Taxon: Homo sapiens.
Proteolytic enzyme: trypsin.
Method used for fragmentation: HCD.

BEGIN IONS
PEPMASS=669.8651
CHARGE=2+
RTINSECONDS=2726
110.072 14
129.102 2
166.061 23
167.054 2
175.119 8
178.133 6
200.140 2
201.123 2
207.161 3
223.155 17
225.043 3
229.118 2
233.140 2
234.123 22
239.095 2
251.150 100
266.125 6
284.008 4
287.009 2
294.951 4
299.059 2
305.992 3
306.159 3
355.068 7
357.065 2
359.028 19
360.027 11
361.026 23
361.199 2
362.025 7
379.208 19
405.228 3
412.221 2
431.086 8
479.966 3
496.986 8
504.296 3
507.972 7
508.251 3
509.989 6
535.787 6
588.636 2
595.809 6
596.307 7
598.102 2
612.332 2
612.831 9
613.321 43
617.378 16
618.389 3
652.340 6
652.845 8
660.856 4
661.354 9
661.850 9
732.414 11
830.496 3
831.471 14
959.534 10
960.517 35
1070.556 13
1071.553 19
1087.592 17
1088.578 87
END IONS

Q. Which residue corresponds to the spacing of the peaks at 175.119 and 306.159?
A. The difference is 131.040, which corresponds to methionine (M), residue mass 131.040.

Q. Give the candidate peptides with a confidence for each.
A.
  LHQEVN[+0.9840]LVVMR	firm, 99%

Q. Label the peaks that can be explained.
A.
m/z 110.072: H immonium
m/z 175.119: y1
m/z 201.123: EV-28 internal
m/z 223.155: a2
m/z 229.118: EV internal
m/z 233.140: b2-18
m/z 251.150: b2
m/z 266.125: HQ internal
m/z 306.159: y2
m/z 361.199: b3-18
m/z 379.208: b3
m/z 405.228: y3
m/z 504.296: y4
m/z 508.251: b4
m/z 535.787: y9-18(2+)
m/z 613.321: y10(2+)
m/z 617.378: y5
m/z 660.856: prec-18(2+)
m/z 661.354: prec-17(2+)
m/z 831.471: y7
m/z 960.517: y8
m/z 1070.556: y9-18
m/z 1071.553: y9-17
m/z 1088.578: y9